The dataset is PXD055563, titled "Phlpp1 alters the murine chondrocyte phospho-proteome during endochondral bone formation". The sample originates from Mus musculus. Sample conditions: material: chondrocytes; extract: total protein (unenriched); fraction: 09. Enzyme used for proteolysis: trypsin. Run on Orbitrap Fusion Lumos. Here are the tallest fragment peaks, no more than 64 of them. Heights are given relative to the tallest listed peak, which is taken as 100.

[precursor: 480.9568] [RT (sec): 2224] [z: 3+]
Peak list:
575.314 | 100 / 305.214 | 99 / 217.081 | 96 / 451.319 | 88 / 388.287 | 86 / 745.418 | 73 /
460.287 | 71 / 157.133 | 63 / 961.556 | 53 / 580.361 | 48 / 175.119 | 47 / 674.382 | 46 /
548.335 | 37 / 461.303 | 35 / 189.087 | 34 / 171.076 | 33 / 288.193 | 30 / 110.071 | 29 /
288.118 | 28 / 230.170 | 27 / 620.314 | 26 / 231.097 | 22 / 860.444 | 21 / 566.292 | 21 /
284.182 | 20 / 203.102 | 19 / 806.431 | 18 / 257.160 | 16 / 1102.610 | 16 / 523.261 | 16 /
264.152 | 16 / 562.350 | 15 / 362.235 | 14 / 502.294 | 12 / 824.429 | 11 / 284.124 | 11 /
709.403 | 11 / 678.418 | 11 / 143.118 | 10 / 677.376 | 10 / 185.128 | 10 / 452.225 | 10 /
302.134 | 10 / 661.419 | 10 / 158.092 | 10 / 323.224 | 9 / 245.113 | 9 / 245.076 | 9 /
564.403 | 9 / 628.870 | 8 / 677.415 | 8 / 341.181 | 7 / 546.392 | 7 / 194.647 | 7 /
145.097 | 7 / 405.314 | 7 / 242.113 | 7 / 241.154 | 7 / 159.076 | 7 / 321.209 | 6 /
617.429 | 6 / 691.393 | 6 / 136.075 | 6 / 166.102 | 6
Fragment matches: 451.319 is y1+ | 580.361 is y2+ | 709.403 is y3+ | 824.429 is y4+ | 628.870 is y5++ | 185.128 is b2+ | 617.429 is b3+ | 562.350 is y2-H2O+ | 691.393 is y3-H2O+ | 157.133 is a2+ | 305.214 is cleaved tag
Assignment: ALK[TMTpro]DEEK[TMTpro]
Chance of being right: 99%
Other possibilities: none close
Molecular formula: C51[13C]14H111N11[15N]4O20
Theoretical neutral mass: 1439.8481 Da
Precursor mass error: +0.3 ppm
Explained intensity: 22%
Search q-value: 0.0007
Precursor neutral mass: 1439.849 Da